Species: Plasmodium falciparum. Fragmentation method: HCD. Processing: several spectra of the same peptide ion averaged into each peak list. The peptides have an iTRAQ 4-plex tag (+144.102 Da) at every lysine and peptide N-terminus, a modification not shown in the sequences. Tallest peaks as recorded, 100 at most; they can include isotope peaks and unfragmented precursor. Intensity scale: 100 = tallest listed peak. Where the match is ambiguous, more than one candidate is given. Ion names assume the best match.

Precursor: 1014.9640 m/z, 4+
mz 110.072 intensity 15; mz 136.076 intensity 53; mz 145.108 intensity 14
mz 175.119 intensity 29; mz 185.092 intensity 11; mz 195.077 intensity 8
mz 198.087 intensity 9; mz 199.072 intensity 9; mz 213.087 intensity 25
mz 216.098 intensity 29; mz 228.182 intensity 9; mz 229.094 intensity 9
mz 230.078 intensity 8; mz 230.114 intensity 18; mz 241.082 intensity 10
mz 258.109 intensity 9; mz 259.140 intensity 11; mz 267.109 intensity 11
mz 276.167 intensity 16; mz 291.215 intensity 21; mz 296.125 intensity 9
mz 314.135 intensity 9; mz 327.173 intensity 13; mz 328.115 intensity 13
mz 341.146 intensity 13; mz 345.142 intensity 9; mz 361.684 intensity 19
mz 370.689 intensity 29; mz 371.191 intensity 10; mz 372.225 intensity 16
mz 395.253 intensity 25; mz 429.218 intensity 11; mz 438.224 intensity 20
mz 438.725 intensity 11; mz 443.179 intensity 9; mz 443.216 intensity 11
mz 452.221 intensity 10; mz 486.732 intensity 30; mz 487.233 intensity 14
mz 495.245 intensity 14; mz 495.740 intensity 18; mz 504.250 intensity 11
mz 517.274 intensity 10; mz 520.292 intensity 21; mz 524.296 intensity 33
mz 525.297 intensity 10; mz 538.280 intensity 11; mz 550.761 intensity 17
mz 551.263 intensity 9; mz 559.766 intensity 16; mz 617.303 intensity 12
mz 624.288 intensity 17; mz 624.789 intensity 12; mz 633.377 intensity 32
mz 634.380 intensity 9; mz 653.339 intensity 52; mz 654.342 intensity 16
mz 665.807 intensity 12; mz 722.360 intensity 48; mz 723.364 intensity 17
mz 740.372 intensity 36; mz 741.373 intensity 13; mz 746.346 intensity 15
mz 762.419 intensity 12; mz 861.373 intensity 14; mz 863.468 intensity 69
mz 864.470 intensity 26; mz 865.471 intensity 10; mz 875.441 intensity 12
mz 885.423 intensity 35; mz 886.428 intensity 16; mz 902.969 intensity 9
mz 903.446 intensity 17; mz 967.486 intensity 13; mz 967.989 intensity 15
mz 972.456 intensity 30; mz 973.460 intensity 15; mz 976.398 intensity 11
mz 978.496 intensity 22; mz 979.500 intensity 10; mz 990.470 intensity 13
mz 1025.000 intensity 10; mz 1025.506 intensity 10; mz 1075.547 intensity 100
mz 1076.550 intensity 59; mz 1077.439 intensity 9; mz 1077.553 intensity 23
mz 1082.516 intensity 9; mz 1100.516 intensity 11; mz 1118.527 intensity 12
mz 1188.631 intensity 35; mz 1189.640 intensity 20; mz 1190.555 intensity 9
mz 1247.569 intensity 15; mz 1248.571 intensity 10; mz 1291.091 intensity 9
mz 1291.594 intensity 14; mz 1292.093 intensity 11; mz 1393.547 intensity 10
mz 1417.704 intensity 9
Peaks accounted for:
mz,ion
1075.547,y9
863.468,y7
1076.550,y9 M+1
136.076,Y immonium
653.339,b4
722.360,b5-H2O
740.372,b5
885.423,b6-H2O
1188.631,y10
524.296,b3
633.377,y5
486.732,b7-H2O²⁺
972.456,b7-H2O
370.689,b5²⁺
216.098,SQ internal
175.119,y1
864.470,y7 M+1
213.087,PD internal
395.253,b2
1077.553,y9 M+2
978.496,y8
520.292,y4
1189.640,y10 M+1
361.684,b5-H2O²⁺
495.740,b7²⁺
230.114,TQ internal
550.761,b8-H2O²⁺
723.364,b5-H2O M+1
624.288,b9²⁺
654.342,b4 M+1
372.225,y3-NH3
559.766,b8²⁺
886.428,b6-H2O M+1
276.167,y2
110.072,H immonium
1247.569,b9
967.989,y15²⁺ M+1
973.460,b7-H2O M+1
1291.594,y21²⁺ M+1
487.233,b7-H2O²⁺ M+1
145.108,tag ion
327.173,b4²⁺
990.470,b7
741.373,b5 M+1
967.486,y15²⁺
665.807,b10-H2O²⁺
1118.527,b8
617.303,KDND internal
762.419,y6
624.789,b9²⁺ M+1
185.092,PD-CO internal
267.109,HE internal
259.140,y2-NH3
443.216,b6-H2O²⁺
1292.093,y21²⁺ M+2
538.280,y9²⁺
1100.516,b8-H2O
865.471,y7 M+2
1025.000,y16²⁺
452.221,b6²⁺
1025.506,y16²⁺ M+1
1248.571,b9 M+1
517.274,DEK internal
525.297,b3 M+1
371.191,b5²⁺ M+1
979.500,y8 M+1
443.179,PDTE internal
314.135,PDT internal
634.380,y5 M+1
258.109,QE internal
551.263,b8-H2O²⁺ M+1
1291.091,y21²⁺
345.142,SQE internal
198.087,SQ-H2O internal
1417.704,y12
902.969,y14²⁺
296.125,PDT-H2O internal
1082.516,y17²⁺
230.078,DN internal
Plausible peptides:
- LHEESYSQETQSDNTDDEKDNDLPDTELMITR - very strong, 99%
Chemical formula: C161[13C]6H262N44[15N]2O69S
Monoisotopic mass: 4055.8269 Da
Order not shown by the fragments: L1-H2, T10-Q11, S12-T15, K19-D20, N21-D22, M29-I30